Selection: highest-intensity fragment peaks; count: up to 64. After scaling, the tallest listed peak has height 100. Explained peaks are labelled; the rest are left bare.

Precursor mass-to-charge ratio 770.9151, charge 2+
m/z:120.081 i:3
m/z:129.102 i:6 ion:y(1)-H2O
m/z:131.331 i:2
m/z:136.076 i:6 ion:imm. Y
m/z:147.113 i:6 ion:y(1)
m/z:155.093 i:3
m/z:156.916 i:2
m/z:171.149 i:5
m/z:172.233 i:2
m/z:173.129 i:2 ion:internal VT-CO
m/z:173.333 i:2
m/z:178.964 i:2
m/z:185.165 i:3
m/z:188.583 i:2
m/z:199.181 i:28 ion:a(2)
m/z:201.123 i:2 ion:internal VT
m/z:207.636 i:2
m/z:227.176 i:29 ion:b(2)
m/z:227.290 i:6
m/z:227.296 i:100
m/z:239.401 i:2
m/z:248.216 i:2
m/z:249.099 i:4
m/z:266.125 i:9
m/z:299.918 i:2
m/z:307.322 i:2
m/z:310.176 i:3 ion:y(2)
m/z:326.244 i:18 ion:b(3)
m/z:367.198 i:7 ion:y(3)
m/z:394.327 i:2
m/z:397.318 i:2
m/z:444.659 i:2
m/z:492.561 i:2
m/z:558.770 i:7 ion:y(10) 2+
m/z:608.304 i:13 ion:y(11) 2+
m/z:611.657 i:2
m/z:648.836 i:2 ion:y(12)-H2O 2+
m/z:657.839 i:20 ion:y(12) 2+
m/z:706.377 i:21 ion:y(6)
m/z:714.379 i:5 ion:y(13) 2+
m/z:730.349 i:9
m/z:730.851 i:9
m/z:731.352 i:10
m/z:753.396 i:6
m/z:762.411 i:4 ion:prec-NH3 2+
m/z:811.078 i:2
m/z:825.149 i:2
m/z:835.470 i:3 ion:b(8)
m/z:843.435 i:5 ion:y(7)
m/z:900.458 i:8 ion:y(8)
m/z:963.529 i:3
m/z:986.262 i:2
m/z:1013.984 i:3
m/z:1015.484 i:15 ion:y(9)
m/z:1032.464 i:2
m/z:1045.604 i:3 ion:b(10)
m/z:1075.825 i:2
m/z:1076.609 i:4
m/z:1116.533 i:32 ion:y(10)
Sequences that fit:
#1 LIVVTDGHPLEGYK [90%]
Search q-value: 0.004
Termini: one end was not made by the enzyme
Order not fixed by the main ion series: P9-L10

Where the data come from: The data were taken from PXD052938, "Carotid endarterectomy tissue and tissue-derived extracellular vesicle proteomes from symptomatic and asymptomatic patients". The sample comes from Homo sapiens. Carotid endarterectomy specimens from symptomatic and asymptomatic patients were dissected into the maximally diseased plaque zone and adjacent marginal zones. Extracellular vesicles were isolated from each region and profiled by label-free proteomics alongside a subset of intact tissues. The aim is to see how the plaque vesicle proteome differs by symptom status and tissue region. Protease: trypsin. How were the spectra acquired? On Orbitrap Exploris 480, using HCD.